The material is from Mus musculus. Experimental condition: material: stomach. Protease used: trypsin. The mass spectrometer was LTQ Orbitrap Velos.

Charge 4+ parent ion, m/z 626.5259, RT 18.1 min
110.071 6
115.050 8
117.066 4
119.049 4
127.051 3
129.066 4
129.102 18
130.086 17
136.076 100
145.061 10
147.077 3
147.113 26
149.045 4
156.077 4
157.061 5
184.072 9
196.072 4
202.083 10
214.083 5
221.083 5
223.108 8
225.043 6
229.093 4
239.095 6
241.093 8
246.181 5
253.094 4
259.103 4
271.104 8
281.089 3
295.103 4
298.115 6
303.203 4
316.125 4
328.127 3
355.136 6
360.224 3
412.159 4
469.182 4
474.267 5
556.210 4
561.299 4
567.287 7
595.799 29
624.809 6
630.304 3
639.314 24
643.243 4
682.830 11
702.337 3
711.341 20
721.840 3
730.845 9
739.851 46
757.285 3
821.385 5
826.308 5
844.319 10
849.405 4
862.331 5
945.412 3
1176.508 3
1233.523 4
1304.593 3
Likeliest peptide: GGSGGGGGSSGGSYGGSSGGGR[+14.0157]GGSSSGGGGVK (good)
Chemical formula: C94H151N37O44; Calculated mass: 2502.0716 Da; Share of listed intensity explained: 80%; Cleavages seen: 18 of 32
Labelled peaks: 115.050 [b2], 117.066 [internal-GS-CO], 127.051 [internal-GS-H2O], 129.102 [y1-H2O], 130.086 [y1-NH3], 136.076 [immonium Y], 145.061 [internal-GS], 147.113 [y1], 184.072 [b3-H2O], 202.083 [b3], 229.093 [internal-GGGG], 241.093 [b4-H2O], 246.181 [y2], 259.103 [b4], 298.115 [b5-H2O], 303.203 [y3], 316.125 [b5], 355.136 [b6-H2O], 360.224 [y4], 412.159 [b7-H2O], 469.182 [b8-H2O], 474.267 [y6], 556.210 [b9-H2O], 561.299 [y7], 567.287 [y14++], 595.799 [y15++], 630.304 [y16-H2O++], 639.314 [y16++], 643.243 [b10-H2O], 682.830 [y17++], 702.337 [y18-H2O++], 711.341 [y18++], 730.845 [y19-H2O++], 739.851 [y19++], 757.285 [b12-H2O], 821.385 [y20++], 844.319 [b13-H2O], 849.405 [y11], 862.331 [b13]